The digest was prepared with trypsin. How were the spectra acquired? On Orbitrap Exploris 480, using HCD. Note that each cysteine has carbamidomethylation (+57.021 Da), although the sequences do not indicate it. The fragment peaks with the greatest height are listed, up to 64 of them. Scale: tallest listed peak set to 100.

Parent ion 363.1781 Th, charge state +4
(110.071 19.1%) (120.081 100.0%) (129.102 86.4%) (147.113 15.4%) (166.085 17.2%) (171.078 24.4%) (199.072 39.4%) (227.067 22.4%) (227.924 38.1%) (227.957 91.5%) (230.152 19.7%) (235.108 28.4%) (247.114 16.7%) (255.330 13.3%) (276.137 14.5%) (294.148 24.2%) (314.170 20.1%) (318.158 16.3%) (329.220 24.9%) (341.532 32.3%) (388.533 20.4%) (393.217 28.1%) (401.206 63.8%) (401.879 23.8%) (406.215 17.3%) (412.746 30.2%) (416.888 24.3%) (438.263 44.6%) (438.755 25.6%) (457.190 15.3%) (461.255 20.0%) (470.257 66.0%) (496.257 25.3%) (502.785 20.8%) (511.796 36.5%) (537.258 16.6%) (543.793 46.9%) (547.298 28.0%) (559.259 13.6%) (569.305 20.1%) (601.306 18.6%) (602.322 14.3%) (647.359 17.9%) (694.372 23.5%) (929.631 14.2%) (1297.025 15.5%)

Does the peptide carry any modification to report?
Yes. What should be reported: oxidation on M1 and oxidation on M10.

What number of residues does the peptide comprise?
Residues: 11.

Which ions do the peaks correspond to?
120.081 -> F immonium, 129.102 -> y1-H2O, 147.113 -> y1, 230.152 -> y2-CH4SO, 276.137 -> y2-H2O, 294.148 -> y2, 329.220 -> y3-CH4SO, 393.217 -> y3, 401.206 -> y9 3+, 412.746 -> y6 2+, 461.255 -> y7-H2O 2+, 470.257 -> y7 2+, 511.796 -> y8-CH4SO 2+, 543.793 -> y8 2+, 547.298 -> internal-DRFK, 569.305 -> y9-CH4SO 2+, 601.306 -> y9 2+

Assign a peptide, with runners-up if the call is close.
* M[Oxidation]TDFDRFKVM[Oxidation]K (0.99)

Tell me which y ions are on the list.
y1, y2, y3, y6, y7, y8 and y9.

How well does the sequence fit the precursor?
Compared with the calculated m/z (363.1771), the error amounts to +2.8 ppm.